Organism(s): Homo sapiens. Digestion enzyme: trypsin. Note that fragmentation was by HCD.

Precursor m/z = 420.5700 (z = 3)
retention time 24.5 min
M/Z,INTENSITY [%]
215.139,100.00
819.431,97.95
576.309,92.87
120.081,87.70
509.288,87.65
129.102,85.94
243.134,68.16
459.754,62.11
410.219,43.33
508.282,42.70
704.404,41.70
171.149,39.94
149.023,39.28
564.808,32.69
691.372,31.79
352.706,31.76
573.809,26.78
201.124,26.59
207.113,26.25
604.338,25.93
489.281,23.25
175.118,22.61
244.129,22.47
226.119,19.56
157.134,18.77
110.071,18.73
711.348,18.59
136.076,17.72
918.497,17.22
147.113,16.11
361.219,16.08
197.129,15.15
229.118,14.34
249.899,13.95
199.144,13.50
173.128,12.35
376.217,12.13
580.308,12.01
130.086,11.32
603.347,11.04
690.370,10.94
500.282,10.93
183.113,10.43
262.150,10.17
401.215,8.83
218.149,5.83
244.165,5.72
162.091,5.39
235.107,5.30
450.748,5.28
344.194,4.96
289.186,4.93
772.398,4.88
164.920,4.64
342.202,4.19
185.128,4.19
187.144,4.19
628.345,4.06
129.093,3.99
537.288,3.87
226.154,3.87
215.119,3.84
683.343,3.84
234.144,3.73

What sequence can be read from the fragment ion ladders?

Precursor m/z 420.5700 at 3+ works out to 1258.688 Da neutral mass.

The y-ion series, read from the C-terminus, with a start of 19.018 (water plus a proton):
y1 175.118: +156.100 = R
y2 262.150: +87.032 = S
y3 361.219: +99.069 = V
y4 489.281: +128.062 = Q
y5 576.309: +87.028 = S
y6 704.404: +128.095 = K
y7 819.431: +115.027 = D
y8 918.497: +99.066 = V
Gap between the last y ion and the whole peptide (MH+): 341.20 = an unassigned stretch

b ladder, read from the N-terminal end, beginning with a proton (1.007):
b2 243.134: +242.127 = a gap that could be E + L/I, or K + N
b3 342.202: +99.068 = V

So far the sequence reads [242.127]VVDKSQVSR, with masses in place of the unread parts.

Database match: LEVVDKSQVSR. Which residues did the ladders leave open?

The gap of 242.127 is LE, calculated 242.127.
Its calculated mass is 1258.688 Da, and the precursor gives 1258.688.

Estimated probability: 99%
Assignments:
m/z 171.149: internal-VV-28
m/z 175.118: y(1)
m/z 199.144: internal-VV
m/z 201.124: internal-EV-28
m/z 215.139: a(2)
m/z 229.118: internal-EV
m/z 243.134: b(2)
m/z 244.129: internal-DK
m/z 262.150: y(2)
m/z 342.202: b(3)
m/z 344.194: y(3)-17
m/z 352.706: y(6)^2+
m/z 361.219: y(3)
m/z 401.215: y(7)-18^2+
m/z 410.219: y(7)^2+
m/z 450.748: y(8)-18^2+
m/z 459.754: y(8)^2+
m/z 489.281: y(4)
m/z 500.282: y(9)-18^2+
m/z 509.288: y(9)^2+
m/z 564.808: y(10)-18^2+
m/z 573.809: y(10)^2+
m/z 576.309: y(5)
m/z 704.404: y(6)
m/z 819.431: y(7)
m/z 918.497: y(8)